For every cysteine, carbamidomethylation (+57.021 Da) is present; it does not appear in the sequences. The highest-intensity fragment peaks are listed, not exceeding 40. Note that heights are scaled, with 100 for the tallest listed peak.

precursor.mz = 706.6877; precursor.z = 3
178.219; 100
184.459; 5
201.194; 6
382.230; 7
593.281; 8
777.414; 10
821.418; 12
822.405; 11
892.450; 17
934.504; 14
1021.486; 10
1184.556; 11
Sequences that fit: {"TKYWELIYEDSMDLIAK": "90%"}
Mods: none
Chemical formula: C98H148N20O30S
Calculated mass: 2117.0391 Da
Precursor error: +1.0 ppm
Bonds covered: 5 of 16
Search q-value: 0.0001
Species: Homo sapiens
Neutral mass: 2117.041 Da
Stretches of unproven order: T1-L6, S11-K17
Peak assignments:
178.219; 100 [?]
184.459; 5 [?]
201.194; 6 [?]
382.230; 7 [?]
593.281; 8 [?]
777.414; 10 [y7]
821.418; 12 [b6]
822.405; 11 [?]
892.450; 17 [y8]
934.504; 14 [b7]
1021.486; 10 [y9]
1184.556; 11 [y10]

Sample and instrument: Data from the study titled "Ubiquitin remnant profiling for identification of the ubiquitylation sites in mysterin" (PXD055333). The sample was sourced from Homo sapiens. Recorded for this sample: strain: HEK293T; material: cells; genotype: mysterin RING finger mutant (H4014N) overexpression; extract: K-ε-GG ubiquitin remnant peptide enrichment. For digestion, trypsin was used. Recorded with HCD fragmentation (instrument: Orbitrap Fusion Lumos).